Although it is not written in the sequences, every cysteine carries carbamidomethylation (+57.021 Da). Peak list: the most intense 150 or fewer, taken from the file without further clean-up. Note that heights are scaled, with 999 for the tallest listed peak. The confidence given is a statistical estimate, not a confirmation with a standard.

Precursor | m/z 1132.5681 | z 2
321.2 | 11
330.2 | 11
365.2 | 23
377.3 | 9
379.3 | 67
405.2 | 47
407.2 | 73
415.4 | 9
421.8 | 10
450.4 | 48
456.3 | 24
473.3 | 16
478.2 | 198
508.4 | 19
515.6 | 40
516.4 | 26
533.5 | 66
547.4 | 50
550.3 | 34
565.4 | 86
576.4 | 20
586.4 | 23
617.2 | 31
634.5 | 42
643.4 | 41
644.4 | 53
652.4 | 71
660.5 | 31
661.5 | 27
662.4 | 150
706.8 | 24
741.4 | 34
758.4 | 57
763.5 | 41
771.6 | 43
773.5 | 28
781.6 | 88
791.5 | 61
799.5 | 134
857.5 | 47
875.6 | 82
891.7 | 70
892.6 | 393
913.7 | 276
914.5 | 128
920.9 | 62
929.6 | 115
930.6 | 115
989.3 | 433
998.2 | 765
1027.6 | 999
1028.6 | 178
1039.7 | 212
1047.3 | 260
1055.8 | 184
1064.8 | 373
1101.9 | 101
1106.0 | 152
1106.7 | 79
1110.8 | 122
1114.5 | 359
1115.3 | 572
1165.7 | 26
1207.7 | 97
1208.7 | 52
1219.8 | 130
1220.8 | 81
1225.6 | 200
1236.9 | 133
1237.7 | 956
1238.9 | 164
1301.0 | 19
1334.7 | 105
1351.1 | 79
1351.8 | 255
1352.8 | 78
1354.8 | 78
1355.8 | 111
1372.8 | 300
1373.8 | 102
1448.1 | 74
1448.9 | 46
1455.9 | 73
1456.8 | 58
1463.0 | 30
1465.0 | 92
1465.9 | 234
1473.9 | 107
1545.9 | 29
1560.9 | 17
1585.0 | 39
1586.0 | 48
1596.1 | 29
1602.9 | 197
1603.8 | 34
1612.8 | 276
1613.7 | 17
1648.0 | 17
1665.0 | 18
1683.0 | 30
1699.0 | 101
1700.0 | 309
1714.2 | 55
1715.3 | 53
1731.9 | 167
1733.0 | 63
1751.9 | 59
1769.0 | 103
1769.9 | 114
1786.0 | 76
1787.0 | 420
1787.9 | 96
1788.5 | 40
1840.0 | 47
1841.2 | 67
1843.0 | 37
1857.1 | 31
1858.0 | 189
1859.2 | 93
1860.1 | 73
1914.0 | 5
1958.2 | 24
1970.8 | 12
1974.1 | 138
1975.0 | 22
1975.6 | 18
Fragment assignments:
379.3  a4
407.2  b4
450.4  a5
516.4  y4-17
533.5  y4
547.4  b6-18
565.4  b6
634.5  b7-18
652.4  b7
662.4  y5
771.6  a8
773.5  y6-18
781.6  b8-18
791.5  y6
799.5  b8
875.6  y7-17
892.6  y7
913.7  b9
914.5  b9 13C
929.6  y16^2+
989.3  y17-18^2+
998.2  y17^2+
1027.6  b10
1028.6  b10 13C
1039.7  y8
1055.8  b19^2+
1106.7  b11-18
1207.7  b12-18
1219.8  y10-18
1220.8  y10-18 13C
1225.6  b12
1237.7  y10
1238.9  y10 13C
1334.7  y11-17
1351.8  y11
1352.8  y11 13C
1354.8  b13-18
1355.8  b13-17
1372.8  b13
1373.8  b13 13C
1455.9  b14-18
1465.9  y12
1473.9  b14
1602.9  b15
1603.8  b15 13C
1612.8  y13
1613.7  y13 13C
1683.0  y14-17
1700.0  y14
1731.9  b16
1733.0  b16 13C
1769.0  y15-18
1787.0  y15
1787.9  y15 13C
1840.0  y16-18
1843.0  b17-17
1858.0  y16
1974.1  b18
1975.0  b18 13C
Top candidate: IGVHASSFNNPTFTEEQNK[Label:13C(6)15N(2)]K[Label:13C(6)15N(2)] (confidence 0.99)
Modifications: a heavy SILAC label on K19 and a heavy SILAC label on K20
Precursor mass error: +0.5 ppm
Matched intensity: 68%
Observed mass: 2263.122 Da

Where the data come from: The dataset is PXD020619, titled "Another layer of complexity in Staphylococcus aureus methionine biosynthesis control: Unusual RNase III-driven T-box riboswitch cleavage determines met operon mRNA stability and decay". Organism of origin: Staphylococcus aureus subsp. aureus str. Newman. Digestion of the proteins employed trypsin. Fragment masses are of low resolution, good to about 0.5 m/z.